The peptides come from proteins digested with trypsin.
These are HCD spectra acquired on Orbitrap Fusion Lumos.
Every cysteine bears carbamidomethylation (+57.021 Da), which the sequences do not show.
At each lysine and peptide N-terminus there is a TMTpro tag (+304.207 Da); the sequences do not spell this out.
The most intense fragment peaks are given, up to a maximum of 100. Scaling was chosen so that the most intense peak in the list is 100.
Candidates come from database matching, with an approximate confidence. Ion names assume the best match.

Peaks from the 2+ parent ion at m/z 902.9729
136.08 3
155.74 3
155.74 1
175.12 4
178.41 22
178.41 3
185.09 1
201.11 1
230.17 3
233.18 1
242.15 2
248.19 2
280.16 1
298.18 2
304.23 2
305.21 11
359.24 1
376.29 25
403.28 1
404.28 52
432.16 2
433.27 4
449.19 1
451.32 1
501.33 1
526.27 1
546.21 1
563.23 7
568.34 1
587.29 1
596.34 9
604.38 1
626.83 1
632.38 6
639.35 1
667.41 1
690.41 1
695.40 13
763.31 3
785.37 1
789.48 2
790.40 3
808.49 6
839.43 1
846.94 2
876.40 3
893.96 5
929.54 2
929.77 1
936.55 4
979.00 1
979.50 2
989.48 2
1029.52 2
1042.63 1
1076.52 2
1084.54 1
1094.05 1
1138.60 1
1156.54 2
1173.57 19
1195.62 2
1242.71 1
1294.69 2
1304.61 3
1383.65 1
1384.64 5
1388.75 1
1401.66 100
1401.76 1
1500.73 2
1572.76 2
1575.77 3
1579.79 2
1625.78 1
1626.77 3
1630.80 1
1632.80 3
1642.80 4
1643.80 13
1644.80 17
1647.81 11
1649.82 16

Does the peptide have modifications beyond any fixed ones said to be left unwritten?
No, nothing to report.

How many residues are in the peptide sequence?
The peptide has 13 residues.

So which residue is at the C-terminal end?
Residue: arginine (R).

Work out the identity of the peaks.
175.12: y1 | 449.19: y3 | 563.23: y4 | 763.31: y6 | 876.40: y7 | 989.48: y8 | 1076.52: y9 | 1173.57: y10 | 587.29: y10++ | 1304.61: y11 | 1401.66: y12 | 404.28: b1 | 501.33: b2 | 632.38: b3 | 929.54: b6 | 1042.63: b7 | 1242.71: b9 | 432.16: y3-NH3 | 546.21: y4-NH3 | 1156.54: y10-NH3 | 1383.65: y12-H2O | 1384.64: y12-NH3 | 376.29: a1 | 604.38: a3 | 893.96: parent-H2O++ | 185.09: internal PS | 280.16: internal PSL-H2O | 298.18: internal PSL | 526.27: internal PMPSL | 639.35: internal PMPSLI | 305.21: tag ion

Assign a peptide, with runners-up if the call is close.
VPMPSLIAENNCR
Confidence: 99%

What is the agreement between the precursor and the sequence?
With a calculated m/z of 902.9721, the error comes to +0.9 ppm.

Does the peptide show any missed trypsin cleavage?
No.